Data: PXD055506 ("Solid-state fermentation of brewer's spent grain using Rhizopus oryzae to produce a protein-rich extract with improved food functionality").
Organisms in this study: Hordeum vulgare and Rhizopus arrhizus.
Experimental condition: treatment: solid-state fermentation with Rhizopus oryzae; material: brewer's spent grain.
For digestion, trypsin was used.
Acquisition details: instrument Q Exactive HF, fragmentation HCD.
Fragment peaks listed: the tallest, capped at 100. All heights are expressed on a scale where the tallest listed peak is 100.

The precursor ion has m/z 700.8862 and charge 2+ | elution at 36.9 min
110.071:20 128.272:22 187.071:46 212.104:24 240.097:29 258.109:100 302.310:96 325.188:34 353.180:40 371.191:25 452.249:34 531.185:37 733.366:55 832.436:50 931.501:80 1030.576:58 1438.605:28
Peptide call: EGALVVVTDIDAAK [0.90]
Mass error: +1.4 ppm; Intensity explained: 67%; Cleavages seen: 6 of 13; Order taken from the database: E1-G2, T8-K14
Annotation: 733.366 is y7 | 832.436 is y8 | 931.501 is y9 | 1030.576 is y10 | 187.071 is b2 | 258.109 is b3 | 371.191 is b4 | 240.097 is b3-H2O | 353.180 is b4-H2O | 452.249 is b5-H2O